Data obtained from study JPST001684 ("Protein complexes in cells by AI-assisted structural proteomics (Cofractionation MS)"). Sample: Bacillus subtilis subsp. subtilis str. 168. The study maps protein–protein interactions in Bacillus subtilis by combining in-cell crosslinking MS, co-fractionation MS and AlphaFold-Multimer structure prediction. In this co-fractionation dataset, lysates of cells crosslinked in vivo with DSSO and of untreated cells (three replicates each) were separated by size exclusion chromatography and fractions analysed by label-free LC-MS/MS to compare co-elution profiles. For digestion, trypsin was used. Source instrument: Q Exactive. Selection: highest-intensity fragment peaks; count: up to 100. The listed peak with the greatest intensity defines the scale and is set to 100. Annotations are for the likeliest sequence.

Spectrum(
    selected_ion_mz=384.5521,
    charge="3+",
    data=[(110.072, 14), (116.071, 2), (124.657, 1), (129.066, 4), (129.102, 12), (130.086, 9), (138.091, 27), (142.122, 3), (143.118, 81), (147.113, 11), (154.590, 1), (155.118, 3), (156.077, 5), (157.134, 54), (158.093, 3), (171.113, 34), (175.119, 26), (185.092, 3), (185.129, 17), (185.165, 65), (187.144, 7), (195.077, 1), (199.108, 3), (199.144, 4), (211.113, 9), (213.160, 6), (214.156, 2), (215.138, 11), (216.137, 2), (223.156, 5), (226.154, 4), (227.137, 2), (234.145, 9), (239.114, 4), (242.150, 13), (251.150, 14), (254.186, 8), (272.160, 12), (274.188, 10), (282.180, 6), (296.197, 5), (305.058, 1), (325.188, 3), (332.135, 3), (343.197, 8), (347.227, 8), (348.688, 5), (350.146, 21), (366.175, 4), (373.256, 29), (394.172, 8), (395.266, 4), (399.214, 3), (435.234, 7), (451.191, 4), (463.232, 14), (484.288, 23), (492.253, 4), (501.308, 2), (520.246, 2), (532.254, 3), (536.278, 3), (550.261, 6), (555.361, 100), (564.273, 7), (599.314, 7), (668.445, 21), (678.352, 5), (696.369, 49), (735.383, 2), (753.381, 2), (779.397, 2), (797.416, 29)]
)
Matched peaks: 147.113 -> y1 | 234.145 -> y2 | 347.227 -> y3 | 484.288 -> y4 | 599.314 -> y5 | 696.369 -> y6 | 348.688 -> y6^2+ | 797.416 -> y7 | 399.214 -> y7^2+ | 185.129 -> b2 | 242.150 -> b3 | 129.102 -> y1-H2O | 130.086 -> y1-NH3 | 216.137 -> y2-H2O | 678.352 -> y6-H2O | 157.134 -> a2 | 214.156 -> a3 | 272.160 -> internal GIT | 343.197 -> internal AGIT | 350.146 -> internal PDH | 366.175 -> internal DHL | 451.191 -> internal TPDH | 463.232 -> internal PDHL | 550.261 -> internal PDHLS | 110.072 -> immonium H
Best match: IAGITPDHLSK
ID confidence: 99%
Close rivals: -
Formula: C51H86N14O16
Monoisotopic mass: 1150.6346 Da
Precursor mass error: -0.1 ppm
Cleavages seen: 9 of 10
Source protein: Gluconokinase (gntK, P12011)
Taxon: Bacillus subtilis
Precursor neutral mass: 1150.634 Da